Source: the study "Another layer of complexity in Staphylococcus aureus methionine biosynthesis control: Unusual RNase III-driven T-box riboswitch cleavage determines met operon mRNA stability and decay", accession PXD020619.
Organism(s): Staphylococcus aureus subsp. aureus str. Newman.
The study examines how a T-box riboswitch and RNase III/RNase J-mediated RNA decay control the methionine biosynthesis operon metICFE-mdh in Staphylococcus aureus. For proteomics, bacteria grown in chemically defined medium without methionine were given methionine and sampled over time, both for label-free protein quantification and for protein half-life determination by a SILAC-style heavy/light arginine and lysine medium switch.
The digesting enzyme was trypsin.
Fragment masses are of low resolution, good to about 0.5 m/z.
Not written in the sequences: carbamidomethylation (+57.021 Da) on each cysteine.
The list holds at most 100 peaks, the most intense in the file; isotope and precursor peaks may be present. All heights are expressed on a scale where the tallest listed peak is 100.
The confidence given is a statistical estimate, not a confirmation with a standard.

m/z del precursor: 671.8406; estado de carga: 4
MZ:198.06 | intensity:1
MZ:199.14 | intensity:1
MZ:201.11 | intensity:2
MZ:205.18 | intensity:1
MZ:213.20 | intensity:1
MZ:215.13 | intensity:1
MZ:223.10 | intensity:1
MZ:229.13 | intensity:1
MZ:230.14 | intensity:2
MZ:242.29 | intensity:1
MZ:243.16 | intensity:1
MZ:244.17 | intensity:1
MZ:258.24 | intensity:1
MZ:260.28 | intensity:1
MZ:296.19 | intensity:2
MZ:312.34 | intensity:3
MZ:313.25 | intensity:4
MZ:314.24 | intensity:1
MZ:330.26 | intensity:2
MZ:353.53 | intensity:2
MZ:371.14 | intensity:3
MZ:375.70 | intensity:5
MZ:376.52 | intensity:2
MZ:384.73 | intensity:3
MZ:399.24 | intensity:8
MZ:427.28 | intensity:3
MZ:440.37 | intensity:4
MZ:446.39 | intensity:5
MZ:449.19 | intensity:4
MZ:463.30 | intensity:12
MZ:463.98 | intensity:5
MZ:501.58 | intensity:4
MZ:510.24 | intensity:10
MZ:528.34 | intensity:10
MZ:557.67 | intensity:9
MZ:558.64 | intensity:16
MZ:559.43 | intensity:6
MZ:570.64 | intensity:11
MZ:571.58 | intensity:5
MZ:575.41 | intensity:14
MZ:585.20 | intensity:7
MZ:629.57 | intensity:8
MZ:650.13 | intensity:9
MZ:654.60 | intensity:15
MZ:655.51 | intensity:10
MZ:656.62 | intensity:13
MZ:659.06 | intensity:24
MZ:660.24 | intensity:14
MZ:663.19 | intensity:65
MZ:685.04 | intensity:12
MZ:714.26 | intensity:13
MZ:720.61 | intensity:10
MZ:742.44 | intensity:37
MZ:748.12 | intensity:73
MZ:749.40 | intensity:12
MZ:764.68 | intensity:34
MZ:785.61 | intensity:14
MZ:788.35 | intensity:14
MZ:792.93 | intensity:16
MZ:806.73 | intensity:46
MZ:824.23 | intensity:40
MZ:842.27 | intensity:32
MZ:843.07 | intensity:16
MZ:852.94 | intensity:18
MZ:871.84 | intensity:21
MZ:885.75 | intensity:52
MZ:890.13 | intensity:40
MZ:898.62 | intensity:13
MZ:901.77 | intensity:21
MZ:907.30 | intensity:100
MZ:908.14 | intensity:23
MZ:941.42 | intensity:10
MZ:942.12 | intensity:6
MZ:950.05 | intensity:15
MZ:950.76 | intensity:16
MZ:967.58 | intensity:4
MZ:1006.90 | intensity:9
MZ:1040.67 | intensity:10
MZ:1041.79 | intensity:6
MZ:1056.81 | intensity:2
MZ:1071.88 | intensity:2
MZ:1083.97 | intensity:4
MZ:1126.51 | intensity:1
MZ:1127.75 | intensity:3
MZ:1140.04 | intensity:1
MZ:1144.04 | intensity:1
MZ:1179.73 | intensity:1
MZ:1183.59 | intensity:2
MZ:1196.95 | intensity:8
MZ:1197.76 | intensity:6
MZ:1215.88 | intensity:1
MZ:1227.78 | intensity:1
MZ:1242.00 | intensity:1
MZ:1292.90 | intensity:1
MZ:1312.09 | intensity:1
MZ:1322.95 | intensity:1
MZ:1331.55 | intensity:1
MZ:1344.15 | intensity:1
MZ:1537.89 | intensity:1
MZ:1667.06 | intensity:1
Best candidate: QSDITKIESANENDVDFYNLLKK
Est. probability: 99%
Mods: none
Precursor mass error: -0.3 ppm
Matched intensity: 44%
Cleavages seen: 15 of 22
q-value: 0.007
Protein: Uncharacterized protein (NWMN_1923, A0A0H3KHS8)
Location: 62-84
Protein's organism: Staphylococcus aureus
Measured neutral mass: 2683.333 Da
Residues whose order the peaks leave open: N13-D14, F17-K23
Peak assignments: 463.30 y7(2+), 1040.67 y8 +D, 570.64 y9(2+) +V, 685.04 y11(2+) +ND, 749.40 y12(2+) +E, 806.73 y13(2+) +N, 842.27 y14(2+) +A, 885.75 y15(2+) +S, 950.05 y16(2+) +E, 1006.90 y17(2+) +I, 714.26 y18(3+) +K, 748.12 y19(3+) +T, 785.61 y20(3+) +I, 824.23 y21(3+) +D, 852.94 y22(3+) +S, 659.06 b12(2+), 371.14 y3-NH3, 313.25 b3-H2O, 427.28 b4-NH3, 764.68 b14-H2O(2+), 528.34 b5-NH3 or b10-H2O(2+), 871.84 b16-H2O(2+) or b16-NH3(2+), 941.42 y16-NH3(2+) or y16-H2O(2+), 1041.79 y8 iso1